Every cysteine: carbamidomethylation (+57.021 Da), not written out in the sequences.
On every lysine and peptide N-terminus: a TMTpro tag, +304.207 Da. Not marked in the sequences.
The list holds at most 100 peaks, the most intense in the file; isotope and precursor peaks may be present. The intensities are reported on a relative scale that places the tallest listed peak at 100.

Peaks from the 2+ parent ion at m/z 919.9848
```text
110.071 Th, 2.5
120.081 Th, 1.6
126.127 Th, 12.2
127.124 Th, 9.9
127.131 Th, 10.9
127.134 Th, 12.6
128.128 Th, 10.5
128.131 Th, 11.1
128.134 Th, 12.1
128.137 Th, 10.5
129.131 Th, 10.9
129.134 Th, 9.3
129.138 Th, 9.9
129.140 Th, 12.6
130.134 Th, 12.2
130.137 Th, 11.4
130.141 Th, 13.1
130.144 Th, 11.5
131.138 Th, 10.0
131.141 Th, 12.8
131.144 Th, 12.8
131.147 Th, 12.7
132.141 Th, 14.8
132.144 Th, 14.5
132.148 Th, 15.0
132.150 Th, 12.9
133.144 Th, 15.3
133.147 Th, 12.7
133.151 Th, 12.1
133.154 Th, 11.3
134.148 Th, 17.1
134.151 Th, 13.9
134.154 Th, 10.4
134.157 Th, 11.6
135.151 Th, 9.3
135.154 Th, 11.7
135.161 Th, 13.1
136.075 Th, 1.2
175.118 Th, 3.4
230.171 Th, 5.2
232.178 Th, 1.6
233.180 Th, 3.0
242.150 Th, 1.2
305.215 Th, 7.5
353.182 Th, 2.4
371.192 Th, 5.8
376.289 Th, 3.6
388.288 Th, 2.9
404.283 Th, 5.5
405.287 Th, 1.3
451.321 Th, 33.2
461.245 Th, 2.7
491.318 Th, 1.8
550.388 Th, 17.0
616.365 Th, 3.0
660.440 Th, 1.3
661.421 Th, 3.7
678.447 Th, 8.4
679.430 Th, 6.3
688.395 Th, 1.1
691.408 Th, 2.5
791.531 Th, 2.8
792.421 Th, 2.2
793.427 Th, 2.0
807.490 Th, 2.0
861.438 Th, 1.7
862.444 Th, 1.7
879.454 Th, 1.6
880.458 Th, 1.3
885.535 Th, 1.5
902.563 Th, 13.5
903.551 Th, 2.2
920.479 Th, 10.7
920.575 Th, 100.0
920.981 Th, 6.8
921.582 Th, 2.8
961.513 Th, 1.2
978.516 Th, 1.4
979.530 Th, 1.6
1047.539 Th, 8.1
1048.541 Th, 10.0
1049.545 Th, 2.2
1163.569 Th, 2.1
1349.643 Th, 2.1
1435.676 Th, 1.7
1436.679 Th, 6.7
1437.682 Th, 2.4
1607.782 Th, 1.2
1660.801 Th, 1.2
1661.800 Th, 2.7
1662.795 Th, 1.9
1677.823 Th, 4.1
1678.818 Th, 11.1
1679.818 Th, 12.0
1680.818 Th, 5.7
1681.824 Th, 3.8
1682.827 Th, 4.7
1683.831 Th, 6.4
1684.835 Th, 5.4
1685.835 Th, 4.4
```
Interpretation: VSWDSVLSAEQTGR [99%]
Chemical formula: C73[13C]7H128N20[15N]2O27
Mass error: +3.0 ppm
Share of listed intensity explained: 60%
From protein: Nucleolar MIF4G domain-containing protein 1 (NOM1, Q5C9Z4)
Assigned peaks:
  134.148 tag reporter
  133.144 tag reporter
  132.148 tag reporter
  132.141 tag reporter
  132.144 tag reporter
  134.151 tag reporter
  130.141 tag reporter
  135.161 tag reporter
  132.150 tag reporter
  131.141 tag reporter
  131.144 tag reporter
  133.147 tag reporter
  131.147 tag reporter
  127.134 tag reporter
  129.140 tag reporter
  126.127 tag reporter
  130.134 tag reporter
  128.134 tag reporter
  133.151 tag reporter
  135.154 tag reporter
  134.157 tag reporter
  130.144 tag reporter
  130.137 tag reporter
  133.154 tag reporter
  128.131 tag reporter
  127.131 tag reporter
  129.131 tag reporter
  128.137 tag reporter
  128.128 tag reporter
  134.154 tag reporter
  131.138 tag reporter
  1048.541 y10 iso1
  127.124 tag reporter
  129.138 tag reporter
  129.134 tag reporter
  135.151 tag reporter
  1047.539 y10
  305.215 cleaved tag
  404.283 b1
  376.289 a1
  175.118 y1
  461.245 y4
  1049.545 y10 iso2
  792.421 b4
  793.427 b4 iso1
  491.318 b2
  861.438 y8
  1435.676 y13
  862.444 y8 iso1
  879.454 b5
  978.516 b6
  405.287 b1 iso1
  880.458 b5 iso1

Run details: The sample derives from Homo sapiens. Peptides were produced with trypsin as the protease. The fragmentation method was HCD.